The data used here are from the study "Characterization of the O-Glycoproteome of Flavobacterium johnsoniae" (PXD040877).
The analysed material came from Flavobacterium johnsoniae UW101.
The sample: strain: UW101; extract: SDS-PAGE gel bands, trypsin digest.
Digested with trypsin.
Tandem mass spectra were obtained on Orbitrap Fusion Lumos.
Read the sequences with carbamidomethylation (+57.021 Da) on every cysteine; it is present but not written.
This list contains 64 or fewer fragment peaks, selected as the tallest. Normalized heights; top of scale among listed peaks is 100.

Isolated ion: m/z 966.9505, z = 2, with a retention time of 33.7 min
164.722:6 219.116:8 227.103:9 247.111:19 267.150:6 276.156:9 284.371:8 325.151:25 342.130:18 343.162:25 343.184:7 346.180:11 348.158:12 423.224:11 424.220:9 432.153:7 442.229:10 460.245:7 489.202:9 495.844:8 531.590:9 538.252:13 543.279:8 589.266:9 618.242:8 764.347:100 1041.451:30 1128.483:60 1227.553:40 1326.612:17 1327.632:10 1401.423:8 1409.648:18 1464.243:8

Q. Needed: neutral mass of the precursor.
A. The neutral mass is 1931.886 Da, from (m/z − 1.00728) × 2.

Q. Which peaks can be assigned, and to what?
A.
276.156  y2 +EK
423.224  y3 +F
538.252  y4 +D
764.347  y6 +PE
1041.451  y9 +GGY
1128.483  y10 +S
1227.553  y11 +V
1326.612  y12 +V
460.245  b5
343.162  b4-H2O
442.229  b5-H2O
543.279  b6-CH4SO
589.266  b6-H2O
219.116  internal VM(ox)-CO
227.103  internal PE
247.111  internal VM(ox)
342.130  internal PED
346.180  internal VM(ox)V
348.158  internal TVM(ox)
489.202  internal PEDF
618.242  internal PEDFE

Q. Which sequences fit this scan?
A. SATTVM(ox)VVSGGYPEDFEK
How sure: very strong, 99%
Other contenders: nothing close

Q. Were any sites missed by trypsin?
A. It has none.